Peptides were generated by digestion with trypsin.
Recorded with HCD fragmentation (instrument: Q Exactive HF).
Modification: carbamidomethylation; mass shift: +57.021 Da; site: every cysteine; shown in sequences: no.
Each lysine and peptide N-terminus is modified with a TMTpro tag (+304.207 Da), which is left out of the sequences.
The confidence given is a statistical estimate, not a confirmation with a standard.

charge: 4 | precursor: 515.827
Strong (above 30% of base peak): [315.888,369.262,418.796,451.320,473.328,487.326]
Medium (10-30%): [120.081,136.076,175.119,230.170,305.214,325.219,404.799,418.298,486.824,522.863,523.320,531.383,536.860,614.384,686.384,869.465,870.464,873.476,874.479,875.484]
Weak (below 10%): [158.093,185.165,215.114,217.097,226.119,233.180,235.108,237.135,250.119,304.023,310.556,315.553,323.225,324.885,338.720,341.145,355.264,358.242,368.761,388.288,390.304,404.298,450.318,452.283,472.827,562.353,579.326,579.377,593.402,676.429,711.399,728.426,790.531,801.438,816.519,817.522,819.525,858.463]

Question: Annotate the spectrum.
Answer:
451.320,y1 +K
614.384,y2 +Y
728.426,y3 +N
369.262,b1^2 +K
418.796,b2^2 +V
487.326,b3^2 +H
325.219,b3^3
536.860,b4^2 +V
358.242,b4^3
593.402,b5^2 +I
711.399,y3-NH3
858.463,y4-NH3
237.135,int VH
120.081,imm(F)
136.076,imm(Y)
305.214,whole tag

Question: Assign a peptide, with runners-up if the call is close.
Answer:
- KVHVIFNYK	very strong, 99%

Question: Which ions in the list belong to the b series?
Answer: b1, b2, b3, b4 and b5.